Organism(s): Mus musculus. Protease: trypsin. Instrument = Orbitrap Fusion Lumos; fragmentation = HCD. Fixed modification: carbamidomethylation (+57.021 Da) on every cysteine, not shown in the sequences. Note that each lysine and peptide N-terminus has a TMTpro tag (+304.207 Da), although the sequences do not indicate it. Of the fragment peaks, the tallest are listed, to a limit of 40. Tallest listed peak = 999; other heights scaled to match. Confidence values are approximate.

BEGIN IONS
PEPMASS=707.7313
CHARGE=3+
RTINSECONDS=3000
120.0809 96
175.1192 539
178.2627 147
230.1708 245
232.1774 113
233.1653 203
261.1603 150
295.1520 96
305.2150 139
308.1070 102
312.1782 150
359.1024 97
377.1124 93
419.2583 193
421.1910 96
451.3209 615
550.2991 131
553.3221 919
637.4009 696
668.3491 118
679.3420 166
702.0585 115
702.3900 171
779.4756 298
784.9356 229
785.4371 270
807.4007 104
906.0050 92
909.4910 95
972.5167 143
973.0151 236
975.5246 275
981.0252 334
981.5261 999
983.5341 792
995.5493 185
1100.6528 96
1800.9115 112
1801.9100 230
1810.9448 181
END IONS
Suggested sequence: NMEQTIKDLQHR
Conf.: confident, 99%
Calculated mass: 2120.1658 Da
Precursor mass error: +3.0 ppm
Explained intensity: 34%
Bonds covered: 9 of 11
Observed mass: 2120.172 Da
Peak annotations: 553.3221 = y4 | 175.1192 = y1 | 785.4371 = b8^2+i | 784.9356 = b8^2 | 419.2583 = b1 | 702.3900 = p-17^3+i | 679.3420 = b3 | 312.1782 = y2 | 305.2150 = cleaved tag | 550.2991 = b2 | 668.3491 = y5 | 702.0585 = p-17^3 | 807.4007 = b4 | 295.1520 = y2-17 | 1100.6528 = y6